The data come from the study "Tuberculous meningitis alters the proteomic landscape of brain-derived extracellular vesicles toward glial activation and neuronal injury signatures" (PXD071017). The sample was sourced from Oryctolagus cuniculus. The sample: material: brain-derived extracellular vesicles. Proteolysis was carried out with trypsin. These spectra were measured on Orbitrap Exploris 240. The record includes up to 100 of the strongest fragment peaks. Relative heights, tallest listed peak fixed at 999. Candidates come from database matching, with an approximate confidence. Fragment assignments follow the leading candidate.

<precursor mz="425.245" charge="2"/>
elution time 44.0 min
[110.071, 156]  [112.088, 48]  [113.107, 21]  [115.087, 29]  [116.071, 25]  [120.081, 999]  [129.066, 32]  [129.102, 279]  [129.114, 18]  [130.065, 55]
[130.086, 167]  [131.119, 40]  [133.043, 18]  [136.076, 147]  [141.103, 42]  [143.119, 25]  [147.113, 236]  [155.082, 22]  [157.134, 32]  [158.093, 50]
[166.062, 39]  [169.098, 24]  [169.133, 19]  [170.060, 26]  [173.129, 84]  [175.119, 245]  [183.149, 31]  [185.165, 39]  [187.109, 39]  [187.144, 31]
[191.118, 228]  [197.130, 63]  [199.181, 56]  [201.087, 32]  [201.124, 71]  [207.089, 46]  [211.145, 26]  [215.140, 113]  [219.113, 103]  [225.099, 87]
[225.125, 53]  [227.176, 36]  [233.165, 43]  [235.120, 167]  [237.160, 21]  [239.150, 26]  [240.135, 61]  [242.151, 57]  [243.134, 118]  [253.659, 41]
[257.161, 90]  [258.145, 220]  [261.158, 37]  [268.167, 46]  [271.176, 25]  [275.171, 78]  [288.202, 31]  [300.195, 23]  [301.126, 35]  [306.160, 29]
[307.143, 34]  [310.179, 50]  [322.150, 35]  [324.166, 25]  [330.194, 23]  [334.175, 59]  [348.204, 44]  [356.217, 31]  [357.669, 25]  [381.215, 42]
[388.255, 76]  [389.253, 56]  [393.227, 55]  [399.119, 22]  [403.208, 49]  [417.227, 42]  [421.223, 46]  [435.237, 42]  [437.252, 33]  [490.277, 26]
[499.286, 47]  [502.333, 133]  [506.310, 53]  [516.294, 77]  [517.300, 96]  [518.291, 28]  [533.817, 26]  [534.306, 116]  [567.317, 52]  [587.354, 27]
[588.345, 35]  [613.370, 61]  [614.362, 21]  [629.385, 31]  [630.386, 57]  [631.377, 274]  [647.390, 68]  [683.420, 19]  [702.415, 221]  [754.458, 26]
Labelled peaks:
m/z 175.119: y(1)
m/z 288.202: y(2)
m/z 389.253: y(3)
m/z 502.333: y(4)
m/z 631.377: y(5)
m/z 702.415: y(6)
m/z 219.113: b(2)
m/z 158.093: y(1)-17
m/z 271.176: y(2)-17
m/z 613.370: y(5)-18
m/z 191.118: a(2)
m/z 112.088: immonium R-17
m/z 120.081: immonium F
m/z 129.114: immonium R
Suggested sequence: FAELTLR (confidence 0.99)
Calculated monoisotopic mass: 848.4756 Da
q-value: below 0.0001
Source protein: 10-formyltetrahydrofolate dehydrogenase (ALDH1L1, G1T8P1)
Protein's organism: Oryctolagus cuniculus